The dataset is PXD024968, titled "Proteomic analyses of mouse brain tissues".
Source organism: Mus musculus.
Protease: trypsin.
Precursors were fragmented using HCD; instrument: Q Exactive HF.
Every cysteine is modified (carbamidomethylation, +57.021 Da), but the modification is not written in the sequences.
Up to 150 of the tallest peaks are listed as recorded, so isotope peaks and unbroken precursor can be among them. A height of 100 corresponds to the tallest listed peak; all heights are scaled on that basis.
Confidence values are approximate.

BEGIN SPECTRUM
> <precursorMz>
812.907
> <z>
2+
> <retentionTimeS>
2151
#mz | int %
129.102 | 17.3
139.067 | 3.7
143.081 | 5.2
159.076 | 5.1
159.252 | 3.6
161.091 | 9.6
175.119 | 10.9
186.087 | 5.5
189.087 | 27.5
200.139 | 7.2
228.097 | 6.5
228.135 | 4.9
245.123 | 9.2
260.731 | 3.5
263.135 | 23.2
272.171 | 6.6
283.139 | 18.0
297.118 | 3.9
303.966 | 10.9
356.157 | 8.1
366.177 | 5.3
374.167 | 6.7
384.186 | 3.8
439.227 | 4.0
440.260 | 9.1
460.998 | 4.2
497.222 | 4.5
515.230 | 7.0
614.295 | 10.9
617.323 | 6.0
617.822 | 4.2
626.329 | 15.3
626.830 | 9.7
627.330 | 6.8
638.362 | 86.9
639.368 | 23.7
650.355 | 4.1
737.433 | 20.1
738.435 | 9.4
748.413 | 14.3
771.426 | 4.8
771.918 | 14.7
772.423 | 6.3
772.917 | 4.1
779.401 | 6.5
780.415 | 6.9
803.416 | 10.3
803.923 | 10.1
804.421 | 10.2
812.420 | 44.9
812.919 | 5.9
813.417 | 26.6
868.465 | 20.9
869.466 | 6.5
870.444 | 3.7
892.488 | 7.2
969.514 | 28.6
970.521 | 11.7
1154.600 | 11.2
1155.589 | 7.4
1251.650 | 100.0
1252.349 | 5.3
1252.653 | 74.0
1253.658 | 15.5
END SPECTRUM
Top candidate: STGQPGQTMVPTPAPR
Assignment confidence: almost certain
Modified residues: none; Calculated mass: 1623.8039 Da; Bonds covered: 10 of 15; Protein match: EH domain-binding protein 1-like protein 1 (Ehbp1l1, Q99MS7); Location: 290-305; Species: Mus musculus; Observed mass: 1623.799 Da
Annotation: [(175.119, "y1"), (272.171, "y2"), (440.260, "y4"), (638.362, "y6"), (737.433, "y7"), (868.465, "y8"), (969.514, "y9"), (1154.600, "y11"), (1251.650, "y12"), (626.329, "y12++"), (189.087, "b2"), (374.167, "b4"), (617.323, "y12-H2O++"), (228.097, "b3-H2O"), (356.157, "b4-H2O"), (161.091, "a2"), (159.076, "internal TG"), (186.087, "internal GQ"), (283.139, "internal GQP"), (384.186, "internal TGQP"), (515.230, "internal PGQTM"), (614.295, "internal PGQTMV"), (617.822, "y12-H2O++ isotope"), (626.830, "y12++ isotope"), (627.330, "y12++ 2nd isotope"), (639.368, "y6 isotope"), (738.435, "y7 isotope"), (869.466, "y8 isotope"), (970.521, "y9 isotope"), (1252.653, "y12 isotope"), (1253.658, "y12 2nd isotope")]